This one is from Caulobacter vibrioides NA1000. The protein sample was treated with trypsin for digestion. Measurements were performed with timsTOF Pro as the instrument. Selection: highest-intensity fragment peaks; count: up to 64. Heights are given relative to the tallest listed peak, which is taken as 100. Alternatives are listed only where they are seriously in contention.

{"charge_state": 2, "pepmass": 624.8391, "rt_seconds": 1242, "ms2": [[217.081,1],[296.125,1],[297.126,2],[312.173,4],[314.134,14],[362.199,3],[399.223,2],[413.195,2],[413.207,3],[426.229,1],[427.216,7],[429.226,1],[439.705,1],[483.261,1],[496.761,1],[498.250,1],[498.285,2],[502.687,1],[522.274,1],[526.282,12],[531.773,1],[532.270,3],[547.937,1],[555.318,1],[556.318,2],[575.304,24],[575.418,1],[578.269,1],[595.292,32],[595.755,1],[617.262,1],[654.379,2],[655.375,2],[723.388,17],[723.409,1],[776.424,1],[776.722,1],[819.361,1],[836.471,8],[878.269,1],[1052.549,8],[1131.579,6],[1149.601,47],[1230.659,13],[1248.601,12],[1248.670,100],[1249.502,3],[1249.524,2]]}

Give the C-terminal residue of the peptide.
Arginine, symbol R.

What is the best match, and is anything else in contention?
VPSEIKPGEHR
Conf.: 0.99

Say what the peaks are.
217.081 = int. SE, 296.125 = int. PSE-H2O, 312.173 = y2, 314.134 = int. PSE, 362.199 = y6^2+, 413.207 = b4, 427.216 = int. PSEI, 483.261 = y8^2+, 498.250 = y4, 526.282 = b5, 575.304 = y10^2+, 578.269 = y5-NH3, 595.292 = y5, 654.379 = b6, 723.388 = y6, 836.471 = y7, 1052.549 = y9, 1131.579 = y10-H2O, 1149.601 = y10, 1248.670 = prec

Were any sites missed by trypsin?
None present.

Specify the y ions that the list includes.
y2, y4, y5, y6, y7, y8, y9 and y10.